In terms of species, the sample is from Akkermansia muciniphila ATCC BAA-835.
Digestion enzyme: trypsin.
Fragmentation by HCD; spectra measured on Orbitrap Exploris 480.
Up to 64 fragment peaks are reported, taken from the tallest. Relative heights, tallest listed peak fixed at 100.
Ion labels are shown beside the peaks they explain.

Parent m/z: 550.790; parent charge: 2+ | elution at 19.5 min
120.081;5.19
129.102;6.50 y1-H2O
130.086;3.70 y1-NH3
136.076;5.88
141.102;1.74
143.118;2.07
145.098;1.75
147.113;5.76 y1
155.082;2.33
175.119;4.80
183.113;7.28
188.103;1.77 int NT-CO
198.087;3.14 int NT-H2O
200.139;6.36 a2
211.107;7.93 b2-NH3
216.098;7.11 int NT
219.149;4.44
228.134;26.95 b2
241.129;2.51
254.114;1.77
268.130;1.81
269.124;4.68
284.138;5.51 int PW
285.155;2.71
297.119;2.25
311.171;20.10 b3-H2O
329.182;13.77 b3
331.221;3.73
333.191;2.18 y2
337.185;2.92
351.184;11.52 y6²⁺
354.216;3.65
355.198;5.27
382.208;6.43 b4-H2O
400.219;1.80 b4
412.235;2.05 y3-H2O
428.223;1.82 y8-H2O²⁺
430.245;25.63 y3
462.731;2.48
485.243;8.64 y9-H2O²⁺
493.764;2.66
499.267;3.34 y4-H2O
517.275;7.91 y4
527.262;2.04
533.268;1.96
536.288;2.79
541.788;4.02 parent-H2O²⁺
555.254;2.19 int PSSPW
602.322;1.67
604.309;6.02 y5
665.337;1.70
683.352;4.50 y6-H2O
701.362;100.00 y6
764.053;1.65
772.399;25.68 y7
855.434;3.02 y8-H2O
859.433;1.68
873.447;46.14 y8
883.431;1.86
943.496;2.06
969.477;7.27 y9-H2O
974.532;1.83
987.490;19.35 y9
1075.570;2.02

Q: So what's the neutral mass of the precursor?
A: It is 1099.565 Da, since (m/z − 1.00728) × 2 gives that value.

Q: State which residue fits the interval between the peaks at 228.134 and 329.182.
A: Peak-to-peak difference 101.048; matches threonine (T), residue mass 101.048.

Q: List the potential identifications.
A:
* INTAPSSPWK, probability 0.99

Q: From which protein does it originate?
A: Uncharacterized phage-associated protein-like protein (Amuc_2017, B2UP56), residues 124 to 133.

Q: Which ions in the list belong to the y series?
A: y1, y2, y3, y4, y5, y6, y7, y8 and y9.

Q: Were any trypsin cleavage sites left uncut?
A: None.

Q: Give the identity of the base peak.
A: The identity of the m/z 701.362 peak is y6: the last 6 residues (PSSPWK), charge 1+.